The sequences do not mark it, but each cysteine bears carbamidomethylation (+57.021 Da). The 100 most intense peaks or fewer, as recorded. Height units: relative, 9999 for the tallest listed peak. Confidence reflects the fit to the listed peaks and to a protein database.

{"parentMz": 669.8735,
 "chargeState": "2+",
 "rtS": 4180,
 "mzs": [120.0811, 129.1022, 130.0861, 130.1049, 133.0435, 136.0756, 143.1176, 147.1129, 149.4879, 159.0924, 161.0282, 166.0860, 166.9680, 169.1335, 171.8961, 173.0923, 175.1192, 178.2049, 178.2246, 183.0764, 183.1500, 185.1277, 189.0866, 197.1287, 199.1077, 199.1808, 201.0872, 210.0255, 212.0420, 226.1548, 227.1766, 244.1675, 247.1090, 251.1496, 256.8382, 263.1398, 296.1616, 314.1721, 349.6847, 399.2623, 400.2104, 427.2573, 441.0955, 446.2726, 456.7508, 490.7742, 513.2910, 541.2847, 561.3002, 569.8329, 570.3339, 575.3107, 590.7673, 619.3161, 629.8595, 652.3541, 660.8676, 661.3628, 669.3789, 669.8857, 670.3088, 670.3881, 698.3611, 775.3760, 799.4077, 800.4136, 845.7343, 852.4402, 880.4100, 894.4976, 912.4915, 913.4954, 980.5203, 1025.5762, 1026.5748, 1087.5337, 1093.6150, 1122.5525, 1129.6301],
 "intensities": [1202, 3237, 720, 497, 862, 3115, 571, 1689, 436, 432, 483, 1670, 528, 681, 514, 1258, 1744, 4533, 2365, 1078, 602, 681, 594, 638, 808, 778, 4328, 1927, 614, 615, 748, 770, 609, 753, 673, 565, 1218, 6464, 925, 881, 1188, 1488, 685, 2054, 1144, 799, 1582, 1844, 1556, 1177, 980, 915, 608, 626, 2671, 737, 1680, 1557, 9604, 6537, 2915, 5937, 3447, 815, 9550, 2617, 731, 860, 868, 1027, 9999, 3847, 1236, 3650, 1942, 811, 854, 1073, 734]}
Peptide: EALILTHDASIR
Assignment confidence: high
Error: +1.6 ppm; Share of listed intensity explained: 47%; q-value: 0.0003; Neutral mass: 1337.732 Da; Termini: one end was not made by the enzyme; Stretches of unproven order: E1-A2, A9-I11
Explained peaks: y1 175.1192; y4 446.2726; y5 561.3002; y6 698.3611; y6^2 349.6847; y7 799.4077; y7^2 400.2104; y8 912.4915; y8^2 456.7508; y9 1025.5762; y9^2 513.2910; y10^2 569.8329; b2 201.0872; b3 314.1721; b4 427.2573; b2-18 183.0764; b3-18 296.1616; a2 173.0923; a4 399.2623; prec-18^2 660.8676; int. AL 185.1277; int. LI-28 199.1808; int. LI 227.1766; y10^2 iso1 570.3339; y7 iso1 800.4136; y8 iso1 913.4954; y9 iso1 1026.5748

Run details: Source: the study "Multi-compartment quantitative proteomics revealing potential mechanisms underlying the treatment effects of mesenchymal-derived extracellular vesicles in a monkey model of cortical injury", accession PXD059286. Sampled organism(s): Macaca mulatta. Experimental condition: material: depleted plasma; health: cortical injury of primary motor cortex; time: 14 days after injury (before second infusion). Enzymatic digestion was performed using trypsin. Measured on Orbitrap Fusion Lumos (HCD).